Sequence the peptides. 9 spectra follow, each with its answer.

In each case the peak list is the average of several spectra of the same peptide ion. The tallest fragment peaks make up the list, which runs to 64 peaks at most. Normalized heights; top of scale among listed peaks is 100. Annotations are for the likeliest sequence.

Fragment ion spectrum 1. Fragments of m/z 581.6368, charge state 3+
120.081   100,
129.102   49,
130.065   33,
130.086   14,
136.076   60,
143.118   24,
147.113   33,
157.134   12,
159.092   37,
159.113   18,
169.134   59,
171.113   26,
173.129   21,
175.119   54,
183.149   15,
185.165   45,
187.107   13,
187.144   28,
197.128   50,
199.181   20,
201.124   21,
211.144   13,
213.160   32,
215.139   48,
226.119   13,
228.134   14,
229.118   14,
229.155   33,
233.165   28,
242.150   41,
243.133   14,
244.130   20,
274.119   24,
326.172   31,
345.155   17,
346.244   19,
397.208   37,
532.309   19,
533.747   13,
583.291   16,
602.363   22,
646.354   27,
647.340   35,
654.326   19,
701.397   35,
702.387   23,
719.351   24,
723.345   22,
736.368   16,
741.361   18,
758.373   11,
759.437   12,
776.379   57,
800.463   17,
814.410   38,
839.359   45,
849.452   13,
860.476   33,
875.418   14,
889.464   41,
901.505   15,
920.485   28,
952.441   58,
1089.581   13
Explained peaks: y1 147.113; y3 346.244; y5 532.309; y6 647.340; y7 776.379; y8 889.464; y10 1089.581; b2 197.128; b3 326.172; b4 397.208; b5 583.291; b6 654.326; b7 741.361; y1-H2O 129.102; y1-NH3 130.086; y2-NH3 201.124; y7-H2O 758.373; b7-H2O 723.345; a2 169.134; internal-WAS 345.155; imm(W) 159.092
Match: PVEAWASIIEDADKAK (secure, 99%)
Calculated monoisotopic mass: 1741.8887 Da
Matched intensity: 34%
Taxon: Escherichia coli

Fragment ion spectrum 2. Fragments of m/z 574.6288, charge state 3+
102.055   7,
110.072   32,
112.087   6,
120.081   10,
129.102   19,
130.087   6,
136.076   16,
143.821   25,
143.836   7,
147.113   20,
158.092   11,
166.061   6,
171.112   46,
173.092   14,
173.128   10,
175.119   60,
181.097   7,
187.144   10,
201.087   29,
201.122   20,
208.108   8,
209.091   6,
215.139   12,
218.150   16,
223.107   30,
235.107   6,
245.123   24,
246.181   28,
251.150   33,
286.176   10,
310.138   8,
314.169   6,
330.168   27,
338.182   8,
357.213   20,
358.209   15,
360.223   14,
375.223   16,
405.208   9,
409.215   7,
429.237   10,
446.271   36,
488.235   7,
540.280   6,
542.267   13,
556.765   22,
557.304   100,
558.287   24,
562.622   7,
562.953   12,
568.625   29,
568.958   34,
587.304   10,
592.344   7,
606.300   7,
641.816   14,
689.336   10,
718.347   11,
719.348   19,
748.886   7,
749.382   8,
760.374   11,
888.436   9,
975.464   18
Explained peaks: y1 175.119; y3 405.208; y4 542.267; y5 689.336; y6 760.374; y7 888.436; y8 975.464; y8^2+ 488.235; y9^2+ 556.765; y10^2+ 606.300; y11^2+ 641.816; y13^2+ 748.886; y1-NH3 158.092; b2-H2O 208.108; b2-NH3 209.091; b3-NH3 310.138; b6-H2O 592.344; b8-NH3^2+ 409.215; p-H2O^3+ 568.625; p-NH3^3+ 568.958; internal-TLA 286.176; imm(E) 102.055; imm(H) 110.072; imm(R-NH3) 112.087; imm(F) 120.081; y13^2+ M+1 749.382
Match: QPTLAVHSQAFHTER (secure, 99%)
Calculated monoisotopic mass: 1720.8645 Da
Matched intensity: 34%

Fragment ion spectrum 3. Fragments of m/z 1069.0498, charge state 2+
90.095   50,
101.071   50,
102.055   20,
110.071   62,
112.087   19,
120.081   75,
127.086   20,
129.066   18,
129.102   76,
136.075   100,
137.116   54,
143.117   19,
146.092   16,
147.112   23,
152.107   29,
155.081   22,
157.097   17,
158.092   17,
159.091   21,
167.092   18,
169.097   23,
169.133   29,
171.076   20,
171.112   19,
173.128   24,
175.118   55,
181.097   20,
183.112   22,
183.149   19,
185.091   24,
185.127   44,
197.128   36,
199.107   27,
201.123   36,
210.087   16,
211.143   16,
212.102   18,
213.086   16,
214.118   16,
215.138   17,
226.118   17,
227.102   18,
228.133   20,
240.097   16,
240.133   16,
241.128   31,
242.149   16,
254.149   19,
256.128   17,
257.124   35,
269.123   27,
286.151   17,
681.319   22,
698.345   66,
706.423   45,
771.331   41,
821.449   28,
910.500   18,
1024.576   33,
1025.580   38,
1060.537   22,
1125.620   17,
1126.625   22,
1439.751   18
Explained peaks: y1 175.118; y6 706.423; y7 821.449; y12 1439.751; b2 286.151; b6 698.345; b8 910.500; y1-NH3 158.092; b2-NH3 269.123; b6-NH3 681.319; p-NH3^2+ 1060.537; imm(Q) 101.071; imm(E) 102.055; imm(R-NH3) 112.087; imm(F) 120.081; imm(Y) 136.075
Match: REIPSDIVYQDDLVTAFR (probable, 90%)
Calculated monoisotopic mass: 2136.0851 Da
Matched intensity: 33%
Taxon: Escherichia coli

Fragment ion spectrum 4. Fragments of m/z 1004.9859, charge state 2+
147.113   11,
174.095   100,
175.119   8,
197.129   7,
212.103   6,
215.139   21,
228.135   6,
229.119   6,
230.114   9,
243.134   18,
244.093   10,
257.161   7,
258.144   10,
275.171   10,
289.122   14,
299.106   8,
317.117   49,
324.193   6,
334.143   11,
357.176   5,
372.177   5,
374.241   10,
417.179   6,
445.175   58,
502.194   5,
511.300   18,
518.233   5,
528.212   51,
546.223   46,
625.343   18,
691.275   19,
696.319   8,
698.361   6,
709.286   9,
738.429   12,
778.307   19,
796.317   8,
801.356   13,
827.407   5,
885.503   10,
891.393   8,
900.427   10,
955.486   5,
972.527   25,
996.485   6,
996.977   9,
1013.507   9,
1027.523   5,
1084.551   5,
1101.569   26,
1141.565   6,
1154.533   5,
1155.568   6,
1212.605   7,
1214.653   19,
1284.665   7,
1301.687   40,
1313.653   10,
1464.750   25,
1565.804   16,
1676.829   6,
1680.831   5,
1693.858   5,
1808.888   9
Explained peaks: y1 147.113; y7 801.356; y8 900.427; y9 1013.507; y10 1141.565; y11 1212.605; y12 1313.653; b3 324.193; b6 696.319
Match: Q[Gln->pyro-Glu]VIDQETAQLVAEEMGHK (probable, 90%)
Calculated monoisotopic mass: 2007.9572 Da
Matched intensity: 9%
Taxon: Escherichia coli

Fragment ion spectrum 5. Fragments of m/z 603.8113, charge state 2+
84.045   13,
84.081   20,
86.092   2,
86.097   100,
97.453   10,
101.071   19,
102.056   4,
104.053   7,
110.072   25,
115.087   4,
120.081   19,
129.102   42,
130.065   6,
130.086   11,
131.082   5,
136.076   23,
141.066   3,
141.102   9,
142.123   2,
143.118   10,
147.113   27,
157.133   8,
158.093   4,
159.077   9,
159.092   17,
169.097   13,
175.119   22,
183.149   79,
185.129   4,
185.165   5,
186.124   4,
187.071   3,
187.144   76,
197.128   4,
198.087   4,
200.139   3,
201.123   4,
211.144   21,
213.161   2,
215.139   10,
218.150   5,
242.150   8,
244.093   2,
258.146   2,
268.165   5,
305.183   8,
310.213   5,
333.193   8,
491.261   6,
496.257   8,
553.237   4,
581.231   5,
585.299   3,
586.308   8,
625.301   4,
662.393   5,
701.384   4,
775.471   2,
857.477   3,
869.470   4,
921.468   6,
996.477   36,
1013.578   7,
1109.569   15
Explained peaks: y1 147.113; y2 333.193; y3 496.257; y4 625.301; y9 996.477; y10 1109.569; b2 211.144; b3 268.165; y1-H2O 129.102; y1-NH3 130.086; a2 183.149; internal-SGI 258.146; imm(E-H2O) 84.045; imm(K-NH3) 84.081; imm(L/I) 86.097; imm(E) 102.056; imm(Y) 136.076; imm(W) 159.092
Match: PLGGSGIEYWK (secure, 99%)
Calculated monoisotopic mass: 1205.6081 Da
Matched intensity: 53%
Taxon: Escherichia coli

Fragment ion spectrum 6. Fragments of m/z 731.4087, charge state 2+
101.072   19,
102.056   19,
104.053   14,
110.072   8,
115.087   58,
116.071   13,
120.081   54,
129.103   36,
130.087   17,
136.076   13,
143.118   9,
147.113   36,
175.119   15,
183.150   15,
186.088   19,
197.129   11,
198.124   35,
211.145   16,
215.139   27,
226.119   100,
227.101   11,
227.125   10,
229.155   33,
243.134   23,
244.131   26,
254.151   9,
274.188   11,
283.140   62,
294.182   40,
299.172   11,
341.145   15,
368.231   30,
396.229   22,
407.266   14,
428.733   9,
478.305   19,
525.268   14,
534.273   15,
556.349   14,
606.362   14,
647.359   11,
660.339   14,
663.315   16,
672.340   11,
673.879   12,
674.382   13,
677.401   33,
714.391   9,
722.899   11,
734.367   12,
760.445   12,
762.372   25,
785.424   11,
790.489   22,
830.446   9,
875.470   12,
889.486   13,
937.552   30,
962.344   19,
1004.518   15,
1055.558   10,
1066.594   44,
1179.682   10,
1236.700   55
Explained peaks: y1 147.113; y2 294.182; y3 407.266; y4 478.305; y5 606.362; y6 677.401; y7 790.489; y8 937.552; y9 1066.594; y10 1179.682; y11 1236.700; b2 226.119; b3 283.140; b4 396.229; b5 525.268; b6 672.340; b7 785.424; b10 1055.558; y1-H2O 129.103; y1-NH3 130.087; y12-H2O^2+ 673.879; a2 198.124; a4 368.231; p-NH3^2+ 722.899; internal-QG 186.088; internal-IE-CO 215.139; internal-IE 243.134; internal-QGI 299.172; imm(Q) 101.072; imm(E) 102.056; imm(F) 120.081; b2 M+1 227.125; y12-H2O^2+ M+1 674.382
Match: PQGIEFLAQALFK (secure, 99%)
Calculated monoisotopic mass: 1460.8028 Da
Matched intensity: 65%

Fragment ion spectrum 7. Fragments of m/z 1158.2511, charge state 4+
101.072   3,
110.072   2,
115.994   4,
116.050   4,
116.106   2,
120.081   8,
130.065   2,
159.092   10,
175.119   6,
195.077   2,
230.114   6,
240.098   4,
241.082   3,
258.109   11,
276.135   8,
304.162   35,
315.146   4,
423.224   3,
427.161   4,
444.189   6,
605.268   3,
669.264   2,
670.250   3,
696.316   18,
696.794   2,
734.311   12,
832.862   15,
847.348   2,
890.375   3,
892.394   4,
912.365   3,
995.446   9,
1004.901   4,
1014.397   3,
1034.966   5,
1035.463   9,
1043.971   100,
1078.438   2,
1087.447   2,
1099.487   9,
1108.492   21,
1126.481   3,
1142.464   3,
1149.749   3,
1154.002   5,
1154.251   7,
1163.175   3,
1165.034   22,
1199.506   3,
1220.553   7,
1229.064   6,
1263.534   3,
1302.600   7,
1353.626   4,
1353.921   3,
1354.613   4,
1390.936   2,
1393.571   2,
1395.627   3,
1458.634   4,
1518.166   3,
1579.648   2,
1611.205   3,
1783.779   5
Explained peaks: y1 175.119; y2 304.162; y4 605.268; y5 734.311; y14^2+ 832.862; y15^2+ 890.375; y17^2+ 995.446; y18^2+ 1043.971; y18^3+ 696.316; y19^2+ 1108.492; y20^2+ 1165.034; y21^2+ 1229.064; y22^2+ 1302.600; y24^2+ 1395.627; b2 258.109; b3 444.189; b17^2+ 1087.447; y18-H2O^2+ 1034.966; y18-NH3^2+ 1035.463; y19-H2O^2+ 1099.487; y21-NH3^2+ 1220.553; b2-H2O 240.098; b2-NH3 241.082; b3-NH3 427.161; b5-H2O 669.264; b5-NH3 670.250; b9-H2O 1126.481; b10-H2O 1263.534; b11-NH3 1393.571; b11-H2O^2+ 696.794; b12-NH3 1579.648; b13-H2O^2+ 847.348; b16-H2O^2+ 1004.901; b17-H2O^2+ 1078.438; b18-H2O^2+ 1142.464; b19-NH3^2+ 1199.506; a1 101.072; a2 230.114; p-NH3^4+ 1154.002; internal-FQ 276.135; internal-WQ 315.146; internal-PPLD 423.224; imm(H) 110.072; imm(F) 120.081; imm(W) 159.092; p-NH3^4+ M+1 1154.251
Match: QEWQDENTLHEWDEGEFQLEPPLDTEEGRTAADEWDER (probable, 90%)
Calculated monoisotopic mass: 4628.9753 Da
Matched intensity: 88%

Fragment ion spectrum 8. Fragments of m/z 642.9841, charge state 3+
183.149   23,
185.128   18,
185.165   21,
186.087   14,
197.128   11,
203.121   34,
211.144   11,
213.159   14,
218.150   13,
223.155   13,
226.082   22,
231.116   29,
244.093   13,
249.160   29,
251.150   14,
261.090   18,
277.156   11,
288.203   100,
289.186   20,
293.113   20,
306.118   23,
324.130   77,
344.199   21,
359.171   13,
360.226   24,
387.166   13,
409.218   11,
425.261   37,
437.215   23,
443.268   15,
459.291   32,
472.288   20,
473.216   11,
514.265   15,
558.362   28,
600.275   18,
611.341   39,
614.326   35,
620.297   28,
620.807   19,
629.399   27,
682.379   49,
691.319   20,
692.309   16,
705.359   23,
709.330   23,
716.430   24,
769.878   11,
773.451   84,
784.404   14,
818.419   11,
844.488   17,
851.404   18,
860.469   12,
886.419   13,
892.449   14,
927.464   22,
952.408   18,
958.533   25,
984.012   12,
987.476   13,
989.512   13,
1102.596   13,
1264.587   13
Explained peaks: y2 218.150; y3 289.186; y4 360.226; y5 459.291; y6 558.362; y7 629.399; y8 716.430; y9 773.451; y10 844.488; y11 958.533; b7 709.330; b4-NH3 387.166; b5-H2O 473.216; b7-H2O 691.319; b7-NH3 692.309
Match: QAGFSFAMENAGSAVVAAAK (secure, 99%)
Calculated monoisotopic mass: 1925.9305 Da
Matched intensity: 26%
Taxon: Escherichia coli

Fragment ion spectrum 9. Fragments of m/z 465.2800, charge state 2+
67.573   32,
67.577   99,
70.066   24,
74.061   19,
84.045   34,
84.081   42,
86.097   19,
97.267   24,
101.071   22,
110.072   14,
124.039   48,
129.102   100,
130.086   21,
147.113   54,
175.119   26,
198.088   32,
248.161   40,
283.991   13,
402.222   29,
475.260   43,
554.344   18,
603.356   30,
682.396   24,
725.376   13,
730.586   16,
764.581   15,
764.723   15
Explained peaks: y1 147.113; y2 248.161; b6 554.344; b7 682.396; y1-H2O 129.102; y1-NH3 130.086; imm(T) 74.061; imm(Q-NH3) 84.045; imm(K-NH3) 84.081; imm(L/I) 86.097; imm(Q) 101.071
Match: RAIAAAQTK (probable, 90%)
Calculated monoisotopic mass: 928.5454 Da
Matched intensity: 45%
Taxon: Escherichia coli

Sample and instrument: Organism: Escherichia coli. Fragmented by HCD.